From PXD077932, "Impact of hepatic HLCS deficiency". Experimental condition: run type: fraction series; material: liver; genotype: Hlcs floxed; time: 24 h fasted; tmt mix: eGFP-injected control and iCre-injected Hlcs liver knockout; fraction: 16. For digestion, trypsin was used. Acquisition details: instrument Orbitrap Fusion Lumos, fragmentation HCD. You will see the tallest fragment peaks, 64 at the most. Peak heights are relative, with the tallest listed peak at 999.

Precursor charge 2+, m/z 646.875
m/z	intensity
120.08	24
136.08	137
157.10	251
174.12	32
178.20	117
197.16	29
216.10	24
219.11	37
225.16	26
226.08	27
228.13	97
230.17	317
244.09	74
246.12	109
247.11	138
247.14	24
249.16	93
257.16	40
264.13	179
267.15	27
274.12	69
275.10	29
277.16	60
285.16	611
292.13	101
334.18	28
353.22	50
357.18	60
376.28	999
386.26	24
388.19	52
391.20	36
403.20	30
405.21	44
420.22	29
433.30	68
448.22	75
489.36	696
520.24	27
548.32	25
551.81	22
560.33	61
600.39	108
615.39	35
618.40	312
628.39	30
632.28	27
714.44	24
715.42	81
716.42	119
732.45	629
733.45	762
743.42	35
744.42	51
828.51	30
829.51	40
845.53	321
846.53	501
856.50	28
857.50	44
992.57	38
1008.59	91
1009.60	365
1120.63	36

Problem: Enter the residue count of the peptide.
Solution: A total of 9 residues.

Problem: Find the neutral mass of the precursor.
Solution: It is 1291.735 Da, since (m/z − 1.00728) × 2 gives that value.

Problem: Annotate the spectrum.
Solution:
mz,ion
376.28,y1 +K[TMT6plex]
489.36,y2 +I
618.40,y3 +E
732.45,y4 +N
845.53,y5 +L
1008.59,y6 +Y
157.10,b2 +GV
285.16,b3 +Q
448.22,b4 +Y
600.39,y3-H2O
714.44,y4-H2O
715.42,y4-NH3
828.51,y5-NH3
267.15,b3-H2O
257.16,a3
420.22,a4
216.10,internal NE-CO
226.08,internal NE-H2O
228.13,internal VQ
244.09,internal NE
249.16,internal YL-CO
264.13,internal QY-CO
277.16,internal YL
292.13,internal QY
357.18,internal LNE
391.20,internal VQY
405.21,internal QYL
520.24,internal YLNE
136.08,immonium Y
230.17,intact tag

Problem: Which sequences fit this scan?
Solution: GVQYLNEIK[TMT6plex]
Estimated probability: 99%
Lower-ranked matches: n/a

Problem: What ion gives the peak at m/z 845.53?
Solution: The peak at m/z 845.53 belongs to y5, i.e. the last 5 residues (LNEIK), charge 1+.

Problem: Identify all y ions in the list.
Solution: y1, y2, y3, y4, y5 and y6.

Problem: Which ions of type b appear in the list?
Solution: b2, b3 and b4.

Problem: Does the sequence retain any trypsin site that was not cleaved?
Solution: None were missed.